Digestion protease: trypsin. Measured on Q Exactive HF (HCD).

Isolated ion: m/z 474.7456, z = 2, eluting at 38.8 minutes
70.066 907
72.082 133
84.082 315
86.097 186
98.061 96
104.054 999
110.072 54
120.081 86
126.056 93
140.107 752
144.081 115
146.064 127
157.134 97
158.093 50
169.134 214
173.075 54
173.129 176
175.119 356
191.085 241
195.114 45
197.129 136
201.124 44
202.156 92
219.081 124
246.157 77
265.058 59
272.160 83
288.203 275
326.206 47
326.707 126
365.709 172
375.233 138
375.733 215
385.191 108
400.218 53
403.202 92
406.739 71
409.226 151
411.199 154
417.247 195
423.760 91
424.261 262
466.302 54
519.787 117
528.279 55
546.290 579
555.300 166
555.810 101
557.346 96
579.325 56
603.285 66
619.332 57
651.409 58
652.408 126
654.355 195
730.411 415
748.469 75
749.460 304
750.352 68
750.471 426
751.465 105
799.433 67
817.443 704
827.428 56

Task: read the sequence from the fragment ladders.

Given a precursor m/z of 474.7456 and a charge of 2+, the neutral mass equals 947.477 Da.

y series, C-terminal end first, starting from the mass of water plus a proton (19.018):
y1 175.119: +156.101 = R
y2 288.203: +113.084 = L/I
y3 417.247: +129.044 = E
y4 546.290: +129.043 = E
y? 730.411: +184.121 = maybe A + L/I; order not shown
y? 817.443: +87.032 = S
Step from the last y ion to MH+: 131.04 = M

Reading from the N-terminal end, the b series starts at a proton (1.007):
b2 219.081: +218.074 = maybe A + M(+15.99), or M + S; order not shown
b? 403.202: +184.121 = maybe A + L/I; order not shown

The steps fix MS[184.121]EELR, where a mass stands for residues that they leave open. L = Leu or Ile.

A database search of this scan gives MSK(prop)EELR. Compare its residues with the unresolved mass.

K(prop) weighs 184.121, for the gap of 184.121.
Calculated mass 947.475 Da; observed 947.477 Da.

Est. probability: 90%
Peaks accounted for: 175.119 y1+ +R; 288.203 y2+ +L; 417.247 y3+ +E; 546.290 y4+ +E; 730.411 y5+ +K(prop); 365.709 y5++; 817.443 y6+ +S; 409.226 y6++; 219.081 b2+ +MS; 403.202 b3+ +K(prop); 158.093 y1-NH3+; 400.218 y3-NH3+; 528.279 y4-H2O+; 799.433 y6-H2O+; 385.191 b3-H2O+; 191.085 a2+; 272.160 internal SK(prop); 86.097 imm. L/I; 104.054 imm. M